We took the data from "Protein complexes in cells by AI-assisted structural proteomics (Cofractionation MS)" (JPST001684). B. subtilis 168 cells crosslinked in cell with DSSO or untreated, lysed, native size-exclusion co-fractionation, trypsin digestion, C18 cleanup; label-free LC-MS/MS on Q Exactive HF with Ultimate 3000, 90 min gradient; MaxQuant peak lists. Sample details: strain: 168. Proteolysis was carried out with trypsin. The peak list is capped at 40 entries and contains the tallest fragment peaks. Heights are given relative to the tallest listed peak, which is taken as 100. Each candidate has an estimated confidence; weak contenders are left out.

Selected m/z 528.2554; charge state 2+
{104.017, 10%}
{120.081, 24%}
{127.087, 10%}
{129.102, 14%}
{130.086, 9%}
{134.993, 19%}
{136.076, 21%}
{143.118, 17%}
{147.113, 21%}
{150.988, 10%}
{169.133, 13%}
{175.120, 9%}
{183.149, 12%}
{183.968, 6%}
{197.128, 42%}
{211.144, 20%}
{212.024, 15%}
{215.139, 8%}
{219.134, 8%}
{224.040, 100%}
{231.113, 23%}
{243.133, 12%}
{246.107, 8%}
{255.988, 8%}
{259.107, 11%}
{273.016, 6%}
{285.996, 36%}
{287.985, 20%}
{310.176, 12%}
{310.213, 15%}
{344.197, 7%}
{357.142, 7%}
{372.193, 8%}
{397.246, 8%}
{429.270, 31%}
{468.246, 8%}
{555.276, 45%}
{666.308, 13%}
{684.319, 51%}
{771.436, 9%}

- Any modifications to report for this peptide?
  Yes, this peptide carries cyclisation to pyroglutamate on the N-terminus.

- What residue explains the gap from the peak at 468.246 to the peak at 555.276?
  A gap of 87.030 fits serine (S), residue mass 87.032.

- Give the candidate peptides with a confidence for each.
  {"[Gln->pyro-Glu]-QFIESGTYK": 0.99}

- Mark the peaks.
  120.081: imm(F), 129.102: y1-H2O, 130.086: y1-NH3, 136.076: imm(Y), 147.113: y1, 231.113: a2, 246.107: internal SGT, 259.107: b2, 310.176: y2, 344.197: a3, 372.193: b3, 468.246: y4, 555.276: y5, 666.308: y6-H2O, 684.319: y6

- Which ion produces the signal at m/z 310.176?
  m/z 310.176, ion y2, the last 2 residues (YK), charge 1+.

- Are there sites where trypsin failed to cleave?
  None.

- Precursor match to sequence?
  Error -0.8 ppm vs. calculated m/z 528.2558.